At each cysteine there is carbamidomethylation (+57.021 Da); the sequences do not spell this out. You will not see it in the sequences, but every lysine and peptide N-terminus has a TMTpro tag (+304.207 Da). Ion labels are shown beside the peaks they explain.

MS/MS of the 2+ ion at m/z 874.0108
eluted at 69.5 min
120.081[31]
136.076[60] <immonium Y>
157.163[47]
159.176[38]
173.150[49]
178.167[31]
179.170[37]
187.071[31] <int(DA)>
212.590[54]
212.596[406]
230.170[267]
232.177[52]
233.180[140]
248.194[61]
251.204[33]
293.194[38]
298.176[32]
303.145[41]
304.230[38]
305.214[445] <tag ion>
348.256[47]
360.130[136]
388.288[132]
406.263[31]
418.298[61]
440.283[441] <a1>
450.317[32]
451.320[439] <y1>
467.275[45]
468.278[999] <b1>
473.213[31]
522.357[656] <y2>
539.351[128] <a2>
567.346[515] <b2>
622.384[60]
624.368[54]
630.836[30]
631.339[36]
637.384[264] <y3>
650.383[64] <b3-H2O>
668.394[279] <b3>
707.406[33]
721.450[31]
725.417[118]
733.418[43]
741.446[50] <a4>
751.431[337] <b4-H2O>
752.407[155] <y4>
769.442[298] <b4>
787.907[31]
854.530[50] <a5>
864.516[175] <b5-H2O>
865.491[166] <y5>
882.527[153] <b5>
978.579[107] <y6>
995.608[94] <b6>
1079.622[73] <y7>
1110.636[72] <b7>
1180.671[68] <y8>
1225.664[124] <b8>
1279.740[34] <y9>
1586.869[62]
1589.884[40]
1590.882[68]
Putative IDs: {"YVTTILDDAK": 0.99}
Modifications: only the fixed ones
Formula: C67[13C]14H133N13[15N]4O24
Intensity explained: 71%
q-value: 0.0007
Order not shown by the fragments: none

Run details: Taxonomy: Rattus norvegicus. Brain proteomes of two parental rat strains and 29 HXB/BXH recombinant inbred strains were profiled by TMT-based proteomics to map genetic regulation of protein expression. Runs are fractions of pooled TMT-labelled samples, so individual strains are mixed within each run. Sample details: material: whole brain. The enzyme used for digestion was trypsin. Fragment spectra were generated by HCD and measured on Orbitrap Fusion.